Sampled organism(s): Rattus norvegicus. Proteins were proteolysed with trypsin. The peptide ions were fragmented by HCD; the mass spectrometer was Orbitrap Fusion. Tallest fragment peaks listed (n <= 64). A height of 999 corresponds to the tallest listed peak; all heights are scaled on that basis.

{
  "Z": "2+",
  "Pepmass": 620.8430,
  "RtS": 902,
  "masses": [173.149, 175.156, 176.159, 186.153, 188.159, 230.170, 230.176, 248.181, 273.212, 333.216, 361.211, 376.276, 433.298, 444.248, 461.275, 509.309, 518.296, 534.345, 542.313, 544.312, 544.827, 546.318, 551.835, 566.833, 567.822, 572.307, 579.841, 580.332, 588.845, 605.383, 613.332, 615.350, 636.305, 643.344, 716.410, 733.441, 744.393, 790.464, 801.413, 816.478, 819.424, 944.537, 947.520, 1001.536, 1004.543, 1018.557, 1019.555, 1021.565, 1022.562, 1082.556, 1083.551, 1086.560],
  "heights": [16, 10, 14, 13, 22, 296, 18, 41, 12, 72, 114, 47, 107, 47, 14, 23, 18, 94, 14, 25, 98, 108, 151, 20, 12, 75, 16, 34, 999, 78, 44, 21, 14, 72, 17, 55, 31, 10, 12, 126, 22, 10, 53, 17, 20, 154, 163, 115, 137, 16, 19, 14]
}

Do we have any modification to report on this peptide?
Yes (a TMT 6/10/11-plex tag on the N-terminus, oxidation on M2 and a TMT 6/10/11-plex tag on K7).

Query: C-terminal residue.
Lysine, K.

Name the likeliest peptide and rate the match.
(tmt)-MM(ox)QATGK(tmt) - 95%; (tmt)-M(ox)MQATGK(tmt) - 5%

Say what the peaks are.
ion	m/z
tag ion	230.170
a1	333.216
b1	361.211
y1	376.276
y2	433.298
b2-CH4SO	444.248
y3	534.345
b3-CH4SO	572.307
prec-CH4SO²⁺	588.845
y4	605.383
b3	636.305
b4-CH4SO	643.344
y5-NH3	716.410
y5	733.441
b5-CH4SO	744.393
b6-CH4SO	801.413
y6-CH4SO	816.478

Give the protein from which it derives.
Islet cell autoantigen 1 (Ica1, Q63054), residues 111 to 117.